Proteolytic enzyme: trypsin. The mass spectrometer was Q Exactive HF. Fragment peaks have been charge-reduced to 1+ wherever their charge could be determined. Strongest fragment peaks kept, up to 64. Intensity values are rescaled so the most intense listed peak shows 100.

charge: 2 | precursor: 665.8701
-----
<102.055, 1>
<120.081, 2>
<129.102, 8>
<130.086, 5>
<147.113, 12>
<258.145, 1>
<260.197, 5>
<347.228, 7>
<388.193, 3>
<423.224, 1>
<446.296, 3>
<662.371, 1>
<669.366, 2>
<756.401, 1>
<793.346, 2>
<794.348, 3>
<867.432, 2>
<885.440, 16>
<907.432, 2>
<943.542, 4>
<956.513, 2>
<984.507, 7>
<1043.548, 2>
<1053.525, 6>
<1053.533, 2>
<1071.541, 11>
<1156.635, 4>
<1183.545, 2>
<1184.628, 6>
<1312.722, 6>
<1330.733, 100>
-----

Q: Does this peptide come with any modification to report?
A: No, none.

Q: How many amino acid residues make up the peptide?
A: 13 residues long.

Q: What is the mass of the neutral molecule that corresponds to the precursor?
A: It comes to 1329.726 Da, via (m/z − 1.00728) × 2.

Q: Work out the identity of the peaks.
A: y1 +K (147.113) | y2 +L (260.197) | y3 +S (347.228) | y4 +V (446.296) | y6 +SE (662.371) | y9 +PAL (943.542) | b4 (388.193) | b7 +PAL (669.366) | b8 +S (756.401) | b9 +E (885.440) | b10 +V (984.507) | b11 +S (1071.541) | b12 +L (1184.628) | y1-18 (129.102) | y1-17 (130.086) | b9-18 (867.432) | b11-18 (1053.533) | a10 (956.513) | a11 (1043.548) | a12 (1156.635) | prec (1330.733) | imm E (102.055)

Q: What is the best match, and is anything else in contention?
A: GSSRPALSEVSLK [secure]

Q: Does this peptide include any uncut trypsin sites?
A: It has none.

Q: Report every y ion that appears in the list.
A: y1, y2, y3, y4, y6 and y9.

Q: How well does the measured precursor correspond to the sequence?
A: By calculation the m/z is 665.8699, which means an error of +0.3 ppm.